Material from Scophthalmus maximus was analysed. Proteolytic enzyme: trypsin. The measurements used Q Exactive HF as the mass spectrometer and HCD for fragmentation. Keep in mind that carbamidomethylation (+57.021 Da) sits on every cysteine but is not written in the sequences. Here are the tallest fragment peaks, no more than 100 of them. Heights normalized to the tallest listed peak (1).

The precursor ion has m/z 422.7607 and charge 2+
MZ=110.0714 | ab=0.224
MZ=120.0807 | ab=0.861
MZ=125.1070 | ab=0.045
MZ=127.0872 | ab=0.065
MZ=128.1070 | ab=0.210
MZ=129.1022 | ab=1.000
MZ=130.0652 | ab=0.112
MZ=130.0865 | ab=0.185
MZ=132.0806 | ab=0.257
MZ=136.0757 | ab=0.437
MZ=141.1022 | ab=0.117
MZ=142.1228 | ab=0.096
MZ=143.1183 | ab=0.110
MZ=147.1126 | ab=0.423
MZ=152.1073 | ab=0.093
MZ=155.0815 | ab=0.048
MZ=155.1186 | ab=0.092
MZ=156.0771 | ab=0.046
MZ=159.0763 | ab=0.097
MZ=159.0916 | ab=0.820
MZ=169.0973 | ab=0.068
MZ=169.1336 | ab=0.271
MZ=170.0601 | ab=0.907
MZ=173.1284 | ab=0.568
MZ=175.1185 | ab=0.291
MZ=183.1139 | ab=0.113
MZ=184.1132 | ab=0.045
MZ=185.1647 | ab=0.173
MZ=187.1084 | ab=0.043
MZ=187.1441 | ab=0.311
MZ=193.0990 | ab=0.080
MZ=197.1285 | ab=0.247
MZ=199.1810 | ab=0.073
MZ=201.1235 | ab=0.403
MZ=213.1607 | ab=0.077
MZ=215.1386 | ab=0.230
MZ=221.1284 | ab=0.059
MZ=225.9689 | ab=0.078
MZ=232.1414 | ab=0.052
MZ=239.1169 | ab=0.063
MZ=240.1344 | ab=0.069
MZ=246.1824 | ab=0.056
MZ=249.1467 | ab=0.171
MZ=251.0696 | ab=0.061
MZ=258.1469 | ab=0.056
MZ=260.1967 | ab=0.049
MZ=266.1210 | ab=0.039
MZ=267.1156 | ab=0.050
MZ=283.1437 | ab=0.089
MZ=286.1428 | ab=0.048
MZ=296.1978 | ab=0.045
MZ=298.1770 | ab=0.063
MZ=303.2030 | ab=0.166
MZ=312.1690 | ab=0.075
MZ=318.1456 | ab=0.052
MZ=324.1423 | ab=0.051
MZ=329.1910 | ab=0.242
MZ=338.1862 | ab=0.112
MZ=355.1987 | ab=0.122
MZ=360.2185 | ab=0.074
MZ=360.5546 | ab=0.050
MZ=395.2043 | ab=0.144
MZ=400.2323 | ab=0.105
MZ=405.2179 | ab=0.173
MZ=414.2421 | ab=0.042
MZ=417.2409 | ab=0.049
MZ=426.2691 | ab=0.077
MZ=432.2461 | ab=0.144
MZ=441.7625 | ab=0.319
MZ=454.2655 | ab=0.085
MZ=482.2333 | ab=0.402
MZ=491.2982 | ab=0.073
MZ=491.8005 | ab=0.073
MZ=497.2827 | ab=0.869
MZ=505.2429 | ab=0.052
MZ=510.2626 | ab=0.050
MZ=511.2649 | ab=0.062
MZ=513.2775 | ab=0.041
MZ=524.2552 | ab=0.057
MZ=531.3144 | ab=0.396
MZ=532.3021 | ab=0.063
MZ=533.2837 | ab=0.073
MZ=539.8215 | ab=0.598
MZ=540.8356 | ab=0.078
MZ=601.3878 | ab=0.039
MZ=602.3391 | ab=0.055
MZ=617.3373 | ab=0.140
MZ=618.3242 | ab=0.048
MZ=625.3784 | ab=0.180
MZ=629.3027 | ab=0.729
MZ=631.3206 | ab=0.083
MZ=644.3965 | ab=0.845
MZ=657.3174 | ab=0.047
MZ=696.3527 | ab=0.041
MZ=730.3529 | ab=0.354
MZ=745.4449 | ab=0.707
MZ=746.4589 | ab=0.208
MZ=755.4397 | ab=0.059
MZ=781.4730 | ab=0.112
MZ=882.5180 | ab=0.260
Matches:
#1 VTLVEGVK [very strong]
Modified residues: none
Chemical formula: C38H69N9O12
Monoisotopic mass: 843.5066 Da
Explained intensity: 26%
Cleavages seen: 7 of 7
Source protein: Coiled-coil-helix-coiled-coil-helix domain containing 6b (LOC118309699, A0A8D3CCD8)
Location: 21-28
Observed mass: 843.507 Da
Residues the ladder does not order: none
Fragment assignments: 129.1022 (y1-H2O), 130.0865 (y1-NH3), 147.1126 (y1), 173.1284 (a2), 183.1139 (b2-H2O), 201.1235 (b2), 246.1824 (y2), 296.1978 (b3-H2O), 303.2030 (y3), 432.2461 (y4), 531.3144 (y5), 644.3965 (y6), 745.4449 (y7)
Further peaks fit a co-eluting peptide: WPVTGVKPAPGR, 3+, precursor 422.24. Ions: 175.1185 (y1), 232.1414 (y2), 329.1910 (y3), 400.2323 (y4), 497.2827 (y5), 625.3784 (y6), 781.4730 (y8), 882.5180 (y9)